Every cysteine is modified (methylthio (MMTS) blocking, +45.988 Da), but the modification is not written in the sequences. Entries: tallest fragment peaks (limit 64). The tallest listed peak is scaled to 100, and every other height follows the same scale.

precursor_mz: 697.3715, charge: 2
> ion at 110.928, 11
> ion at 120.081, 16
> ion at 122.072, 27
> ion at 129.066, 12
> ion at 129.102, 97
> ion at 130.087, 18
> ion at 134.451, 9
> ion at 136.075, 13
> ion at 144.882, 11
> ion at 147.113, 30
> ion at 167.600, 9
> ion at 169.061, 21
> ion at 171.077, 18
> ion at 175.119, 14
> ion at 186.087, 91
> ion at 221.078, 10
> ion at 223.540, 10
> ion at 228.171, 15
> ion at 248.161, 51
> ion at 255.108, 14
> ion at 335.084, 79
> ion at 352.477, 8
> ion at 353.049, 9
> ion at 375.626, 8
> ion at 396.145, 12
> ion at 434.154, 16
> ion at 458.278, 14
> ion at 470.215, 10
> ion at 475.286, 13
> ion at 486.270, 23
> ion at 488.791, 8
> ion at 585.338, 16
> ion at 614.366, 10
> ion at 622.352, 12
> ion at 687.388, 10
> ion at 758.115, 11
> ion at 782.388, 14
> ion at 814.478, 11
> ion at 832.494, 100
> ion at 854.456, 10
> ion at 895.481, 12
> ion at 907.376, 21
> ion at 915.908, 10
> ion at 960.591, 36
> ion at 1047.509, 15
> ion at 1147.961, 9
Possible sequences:
1. GQCVKPLFGAVTK (prob. 99%)
Mods: only the fixed ones | Molecular formula: C62H104N16O16S2 | Matched intensity: 68% | Backbone bonds with an ion: 9 of 12 | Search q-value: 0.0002 | Source protein: Fibrillin-1 (Fbn1, Q61554) | Residues: 670-682 | Taxon: Mus musculus | Residues whose order the peaks leave open: G1-Q2, P6-L7, G9-A10
Ion assignments: F immonium 120.081, int GA 129.066, y1-H2O+ 129.102, y1-NH3+ 130.087, y1+ 147.113, b2-NH3+ 169.061, b2+ 186.087, int VK 228.171, y2+ 248.161, b3+ 335.084, b4+ 434.154, y5+ 475.286, int PLFGA 486.270, int PLFGAV 585.338, y6+ 622.352, y8-H2O+ 814.478, y8+ 832.494, y9+ 960.591, b10+ 1047.509

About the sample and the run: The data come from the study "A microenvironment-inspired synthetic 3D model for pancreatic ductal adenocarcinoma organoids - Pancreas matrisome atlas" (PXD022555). The sample was obtained from Mus musculus. Sample conditions: strain: C57BL/6; material: pancreas; health: normal; extract: extracellular matrix proteins. Digestion: trypsin. MS used: Q Exactive HF-X.